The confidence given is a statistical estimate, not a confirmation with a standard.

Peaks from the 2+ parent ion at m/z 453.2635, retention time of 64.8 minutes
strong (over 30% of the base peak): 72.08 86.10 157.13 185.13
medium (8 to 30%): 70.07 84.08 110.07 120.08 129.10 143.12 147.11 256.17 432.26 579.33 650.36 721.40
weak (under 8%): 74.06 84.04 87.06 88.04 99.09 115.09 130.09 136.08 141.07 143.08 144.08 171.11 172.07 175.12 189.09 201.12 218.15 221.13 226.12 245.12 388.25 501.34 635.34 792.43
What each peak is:
175.12: y1 +R
432.26: y4 +GIS
579.33: y5 +F
650.36: y6 +A
721.40: y7 +A
792.43: y8 +A
185.13: b2 +LA
256.17: b3 +A
245.12: y2-NH3
157.13: a2
115.09: int(AA-CO)
143.08: int(AA)
143.12: int(GI-CO)
171.11: int(GI)
201.12: int(IS)
86.10: imm(L/I)
120.08: imm(F)
Candidate: LAAAFGISR - 99%
Elemental formula: C41H68N12O11
Mass error: -0.7 ppm
Intensity explained: 62%
Backbone bonds with an ion: 6 of 8
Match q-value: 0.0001
Order taken from the database: G6-S8

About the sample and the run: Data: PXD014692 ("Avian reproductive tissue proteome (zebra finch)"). The sample under study is from Taeniopygia guttata. enzyme=trypsin. How were the spectra acquired? On Q Exactive, using HCD.